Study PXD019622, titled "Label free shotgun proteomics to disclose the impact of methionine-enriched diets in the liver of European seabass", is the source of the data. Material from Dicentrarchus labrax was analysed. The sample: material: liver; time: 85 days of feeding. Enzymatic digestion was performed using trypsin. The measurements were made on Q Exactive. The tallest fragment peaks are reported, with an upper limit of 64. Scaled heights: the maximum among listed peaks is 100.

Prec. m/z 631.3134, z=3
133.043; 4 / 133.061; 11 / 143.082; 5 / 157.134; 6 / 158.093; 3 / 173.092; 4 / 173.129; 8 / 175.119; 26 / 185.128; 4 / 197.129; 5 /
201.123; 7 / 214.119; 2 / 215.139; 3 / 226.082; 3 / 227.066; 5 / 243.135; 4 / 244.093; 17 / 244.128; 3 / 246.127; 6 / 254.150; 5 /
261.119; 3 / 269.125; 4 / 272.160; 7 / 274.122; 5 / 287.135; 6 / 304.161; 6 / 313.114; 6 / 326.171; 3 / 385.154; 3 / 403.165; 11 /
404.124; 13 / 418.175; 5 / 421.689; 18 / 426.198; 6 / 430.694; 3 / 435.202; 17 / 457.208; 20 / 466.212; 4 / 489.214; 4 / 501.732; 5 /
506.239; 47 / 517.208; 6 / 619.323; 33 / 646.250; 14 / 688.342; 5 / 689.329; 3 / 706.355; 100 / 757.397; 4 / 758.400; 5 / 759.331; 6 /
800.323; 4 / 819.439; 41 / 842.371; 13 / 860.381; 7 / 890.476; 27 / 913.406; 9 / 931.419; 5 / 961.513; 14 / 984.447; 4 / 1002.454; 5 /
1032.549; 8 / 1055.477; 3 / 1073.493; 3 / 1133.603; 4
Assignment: DQC(cam)LELTAAALSLAMER
Reliability: near certain
Modifications: carbamidomethylation on C3
Elemental formula: C78H134N22O28S2
Theoretical neutral mass: 1890.9179 Da
Error: +0.2 ppm
Matched intensity: 85%
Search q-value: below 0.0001
Ions assigned:
133.043,Imm-C(cam)
143.082,internal-AA
157.134,internal-AL-CO
158.093,y1-NH3
173.092,internal-TA
173.129,internal-LS-CO
175.119,y1
185.128,internal-AL
197.129,internal-LT-H2O
201.123,internal-LS
214.119,internal-AAA
215.139,internal-LT
226.082,b2-H2O
227.066,b2-NH3
243.135,internal-LE
244.093,b2
244.128,internal-TAA
246.127,internal-C(cam)L-CO
254.150,internal-ALS-H2O
272.160,internal-ALS
274.122,internal-C(cam)L
287.135,y2-NH3
304.161,y2
385.154,internal-C(cam)LE-H2O
403.165,internal-C(cam)LE
404.124,b3
418.175,y3-NH3
435.202,y3
489.214,y4-NH3
506.239,y4
517.208,b4
619.323,y5
646.250,b5
688.342,y6-H2O
689.329,y6-NH3
706.355,y6
759.331,b6
819.439,y7
842.371,b7-H2O
860.381,b7
890.476,y8
913.406,b8-H2O
931.419,b8
961.513,y9
984.447,b9-H2O
1002.454,b9
1032.549,y10
1055.477,b10-H2O
1073.493,b10
1133.603,y11